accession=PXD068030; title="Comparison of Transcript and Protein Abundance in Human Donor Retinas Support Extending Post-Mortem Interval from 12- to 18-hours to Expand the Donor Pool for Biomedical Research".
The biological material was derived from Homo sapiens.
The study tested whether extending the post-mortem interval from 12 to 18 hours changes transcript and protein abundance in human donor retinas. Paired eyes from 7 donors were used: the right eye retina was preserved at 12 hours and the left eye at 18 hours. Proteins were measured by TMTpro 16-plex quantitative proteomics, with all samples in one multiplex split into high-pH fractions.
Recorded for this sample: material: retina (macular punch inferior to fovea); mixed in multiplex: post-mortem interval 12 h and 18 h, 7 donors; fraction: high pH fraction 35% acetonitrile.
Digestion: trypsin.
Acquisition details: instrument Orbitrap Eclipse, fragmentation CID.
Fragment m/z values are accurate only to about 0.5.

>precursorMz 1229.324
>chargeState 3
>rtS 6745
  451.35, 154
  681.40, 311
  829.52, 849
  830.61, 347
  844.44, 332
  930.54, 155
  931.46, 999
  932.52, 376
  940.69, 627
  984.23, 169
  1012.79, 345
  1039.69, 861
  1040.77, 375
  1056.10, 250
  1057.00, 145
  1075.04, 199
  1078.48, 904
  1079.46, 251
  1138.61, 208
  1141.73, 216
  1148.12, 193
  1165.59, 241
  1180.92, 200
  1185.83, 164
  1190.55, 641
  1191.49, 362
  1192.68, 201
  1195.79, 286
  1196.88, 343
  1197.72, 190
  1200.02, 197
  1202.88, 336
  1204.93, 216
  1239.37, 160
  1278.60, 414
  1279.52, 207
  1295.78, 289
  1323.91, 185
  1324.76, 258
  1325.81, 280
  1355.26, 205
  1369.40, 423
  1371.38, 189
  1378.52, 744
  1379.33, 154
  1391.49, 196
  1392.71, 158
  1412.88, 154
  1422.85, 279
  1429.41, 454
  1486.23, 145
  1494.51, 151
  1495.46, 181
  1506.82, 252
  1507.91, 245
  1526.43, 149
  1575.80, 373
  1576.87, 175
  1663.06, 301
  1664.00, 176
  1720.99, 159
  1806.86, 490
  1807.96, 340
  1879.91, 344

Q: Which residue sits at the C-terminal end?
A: Lysine [K].

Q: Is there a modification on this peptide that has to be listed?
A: Yes, the peptide carries a TMTpro tag on the N-terminus and a TMTpro tag on K28.

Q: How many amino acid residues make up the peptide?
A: It contains 28 residues.

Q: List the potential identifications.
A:
- [+304.2071]-LLGQLPISAQSYSGSPYLDLSLFSYDDK[+304.2071]: 99%

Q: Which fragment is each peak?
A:
y1	451.35
y3	681.40
b5	829.52
b5 13C	830.61
y4	844.44
y5	931.46
y5 13C	932.52
y13²⁺	940.69
y14²⁺	984.23
y15²⁺	1012.79
b7	1039.69
b7 13C	1040.77
y16²⁺	1056.10
y6	1078.48
y6 13C	1079.46
b19²⁺	1148.12
y18²⁺	1180.92
b20-H2O²⁺	1195.79
b20²⁺	1204.93
b21-H2O²⁺	1239.37
y8	1278.60
y8 13C	1279.52
b22-H2O²⁺	1295.78
y21²⁺	1323.91
b10	1325.81
b23-H2O²⁺	1369.40
b23²⁺	1378.52
b11 or b24-H2O²⁺	1412.88
y23²⁺	1429.41
y24²⁺	1486.23
b25-H2O²⁺	1494.51
y10	1506.82
y10 13C	1507.91
b12	1575.80
b12 13C	1576.87
b15	1806.86
b15 13C	1807.96
y13	1879.91